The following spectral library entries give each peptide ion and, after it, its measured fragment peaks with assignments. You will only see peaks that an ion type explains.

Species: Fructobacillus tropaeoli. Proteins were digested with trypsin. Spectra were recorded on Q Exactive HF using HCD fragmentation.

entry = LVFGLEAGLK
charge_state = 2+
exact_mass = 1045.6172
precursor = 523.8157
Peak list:
72.08; I=28 <immonium V> / 84.04; I=7 <immonium E-H2O> / 84.08; I=11 <immonium K-NH3> /
86.10; I=100 <immonium L/I> / 102.06; I=3 <immonium E> / 120.08; I=45 <immonium F> /
129.10; I=12 <y1-H2O> / 130.09; I=5 <y1-NH3> / 143.12; I=3 <internal-GL-CO> /
147.11; I=14 <y1> / 171.11; I=2 <internal-GL> / 185.16; I=41 <a2> /
205.10; I=3 <internal-FG> / 213.16; I=14 <b2> / 242.15; I=2 <internal-AGL> /
317.22; I=2 <y3> / 360.23; I=2 <b3> / 388.25; I=6 <y4> /
517.30; I=3 <y5> / 687.40; I=5 <y7> / 834.47; I=5 <y8>
$$$$
How sure: near certain

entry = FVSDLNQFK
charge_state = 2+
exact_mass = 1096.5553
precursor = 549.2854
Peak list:
72.08; I=60 <immonium V> / 84.04; I=3 <immonium Q-NH3> / 84.08; I=8 <immonium K-NH3> /
86.10; I=64 <immonium L/I> / 87.06; I=3 <immonium N> / 101.07; I=7 <immonium Q> /
120.08; I=100 <immonium F> / 129.10; I=12 <y1-H2O> / 130.09; I=3 <y1-NH3> /
147.11; I=10 <y1> / 169.10; I=1 <internal-VS-H2O> / 187.11; I=2 <internal-VS> /
219.15; I=72 <a2> / 228.13; I=2 <internal-LN> / 243.11; I=4 <internal-NQ> /
247.14; I=11 <b2> / 294.18; I=5 <y2> / 316.15; I=3 <internal-SDL> /
404.23; I=3 <y3-H2O> / 405.21; I=3 <y3-NH3> / 422.24; I=2 <y3> /
536.28; I=4 <y4> / 649.37; I=5 <y5> / 764.40; I=1 <y6> /
851.43; I=6 <y7>
$$$$
How sure: near certain

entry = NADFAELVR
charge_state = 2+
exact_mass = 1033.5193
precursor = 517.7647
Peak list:
72.08; I=84 <immonium V> / 84.04; I=5 <immonium E-H2O> / 86.10; I=48 <immonium L/I> /
87.06; I=30 <a1> / 88.04; I=62 <immonium D> / 120.08; I=62 <immonium F> /
158.09; I=100 <a2> / 159.08; I=5 <internal-AD-CO> / 169.06; I=18 <b2-NH3> /
175.12; I=32 <y1> / 185.16; I=9 <internal-LV-CO> / 186.09; I=65 <b2> /
187.07; I=4 <internal-AD> / 201.09; I=5 <internal-AE> / 213.16; I=4 <internal-LV> /
235.11; I=11 <internal-DF-CO> / 257.16; I=4 <y2-NH3> / 263.10; I=8 <internal-DF> /
274.19; I=8 <y2> / 284.09; I=6 <b3-NH3> / 301.11; I=15 <b3> /
370.25; I=4 <y3-NH3> / 387.27; I=16 <y3> / 587.35; I=33 <y5> /
734.42; I=20 <y6> / 849.44; I=10 <y7>
$$$$
How sure: near certain

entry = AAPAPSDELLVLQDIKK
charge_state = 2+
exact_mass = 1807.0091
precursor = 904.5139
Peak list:
70.07; I=100 <immonium P> / 72.08; I=10 <immonium V> / 84.04; I=6 <immonium E-H2O> /
84.08; I=8 <immonium K-NH3> / 86.10; I=36 <immonium L/I> / 101.07; I=6 <immonium Q> /
115.09; I=16 <a2> / 129.10; I=25 <y1-H2O> / 130.09; I=5 <y1-NH3> /
141.10; I=32 <internal-AP-CO> / 143.08; I=10 <b2> / 147.11; I=11 <y1> /
157.10; I=4 <internal-PS-CO> / 169.10; I=52 <internal-AP> / 185.09; I=4 <internal-PS> /
229.12; I=3 <internal-DI> / 240.13; I=51 <b3> / 242.15; I=3 <internal-LQ> /
242.18; I=3 <internal-IK> / 275.21; I=12 <y2> / 283.18; I=11 <a4> /
300.12; I=11 <internal-PSD> / 311.17; I=15 <b4> / 353.18; I=5 <internal-PAPS> /
357.18; I=5 <internal-LQD> / 388.29; I=6 <y3> / 429.16; I=11 <internal-PSDE> /
468.21; I=3 <internal-PAPSD> / 503.32; I=6 <y4> / 542.24; I=7 <internal-PSDEL> /
631.38; I=7 <y5> / 655.32; I=5 <internal-PSDELL> / 744.46; I=6 <y6> /
749.42; I=4 <y13^2> / 843.53; I=3 <y7>
$$$$
How sure: near certain

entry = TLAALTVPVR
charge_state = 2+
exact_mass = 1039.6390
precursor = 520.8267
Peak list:
70.07; I=20 <immonium P> / 72.08; I=62 <immonium V> / 74.06; I=12 <a1> /
86.10; I=100 <immonium L/I> / 157.13; I=5 <internal-LA-CO> / 173.13; I=9 <internal-TV-CO> /
175.12; I=10 <y1> / 185.13; I=7 <internal-LA> / 187.14; I=83 <a2> /
197.13; I=11 <b2-H2O> / 201.12; I=6 <internal-TV> / 215.14; I=37 <b2> /
286.18; I=21 <b3> / 354.21; I=10 <y3-NH3> / 357.21; I=6 <b4> /
371.24; I=8 <y3> / 470.31; I=5 <y4> / 571.36; I=16 <y5> /
684.44; I=10 <y6> / 755.47; I=8 <y7> / 826.52; I=10 <y8>
$$$$
How sure: near certain